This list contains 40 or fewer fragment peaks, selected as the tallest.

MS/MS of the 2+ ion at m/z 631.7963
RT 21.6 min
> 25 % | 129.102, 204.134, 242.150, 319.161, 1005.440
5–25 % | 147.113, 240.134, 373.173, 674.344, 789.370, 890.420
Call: EKDTDQNLDGK, probability 99%
Molecular formula: C50H83N15O23
Calculated mass: 1261.5786 Da
Precursor error: -0.5 ppm
Matched intensity: 87%
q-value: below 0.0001
Protein match: Midasin (MDN1, Q12019)
Organism: Saccharomyces cerevisiae
Observed mass: 1261.578 Da
Fragment assignments: [(147.113, "y1"), (204.134, "y2"), (319.161, "y3"), (674.344, "y6"), (789.370, "y7"), (890.420, "y8"), (1005.440, "y9"), (373.173, "b3"), (129.102, "y1-H2O"), (240.134, "b2-H2O")]

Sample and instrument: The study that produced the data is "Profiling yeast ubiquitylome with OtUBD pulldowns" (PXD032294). The sample derives from Saccharomyces cerevisiae. Sample details: material: whole cell lysate, affinity pulldown eluate; medium: YPD; time: mid-exponential phase. Protease used: trypsin. What were the spectra measured on? Q Exactive.